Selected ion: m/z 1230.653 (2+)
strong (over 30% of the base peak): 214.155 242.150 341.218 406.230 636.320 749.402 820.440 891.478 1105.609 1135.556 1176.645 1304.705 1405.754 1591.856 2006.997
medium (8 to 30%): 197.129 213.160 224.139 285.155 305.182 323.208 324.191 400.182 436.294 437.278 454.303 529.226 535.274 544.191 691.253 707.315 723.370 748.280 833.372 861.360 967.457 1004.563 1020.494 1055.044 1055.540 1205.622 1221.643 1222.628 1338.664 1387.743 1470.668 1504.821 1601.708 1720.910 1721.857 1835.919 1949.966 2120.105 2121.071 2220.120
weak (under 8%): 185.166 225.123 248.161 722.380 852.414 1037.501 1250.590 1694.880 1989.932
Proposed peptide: QLVLGNDESVTQATLAALTETGTK
Match probability: 90%
PTMs: none
Formula: C104H178N28O40
Bond coverage: 21 of 23
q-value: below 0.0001
Taxon: Myxococcus xanthus
Precursor neutral mass: 2459.291 Da
Residues the ladder does not order: Q1-L2, T23-K24
Labelled peaks:
248.161	y2
305.182	y3
406.230	y4
535.274	y5
636.320	y6
749.402	y7
820.440	y8
891.478	y9
1004.563	y10
1105.609	y11
1176.645	y12
1304.705	y13
1405.754	y14
1504.821	y15
1591.856	y16
1720.910	y17
1835.919	y18
1949.966	y19
2006.997	y20
242.150	b2
341.218	b3
454.303	b4
1055.540	b10
1387.743	y14-H2O
224.139	b2-H2O
225.123	b2-NH3
323.208	b3-H2O
324.191	b3-NH3
436.294	b4-H2O
437.278	b4-NH3
722.380	b7-H2O
723.370	b7-NH3
852.414	b8-NH3
1338.664	b13-NH3
214.155	a2
1221.643	prec-H2O²⁺
185.166	int(LV-CO)
213.160	int(LV)
285.155	int(LGN)
400.182	int(LGND)

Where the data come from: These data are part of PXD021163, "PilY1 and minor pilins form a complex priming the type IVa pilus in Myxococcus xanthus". The origin of the sample is Myxococcus xanthus DK 1622. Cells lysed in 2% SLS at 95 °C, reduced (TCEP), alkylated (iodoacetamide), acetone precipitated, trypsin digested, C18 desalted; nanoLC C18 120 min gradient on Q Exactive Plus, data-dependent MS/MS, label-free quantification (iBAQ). Recorded for this sample: strain: DK1622 derivative. Proteolysis was carried out with trypsin.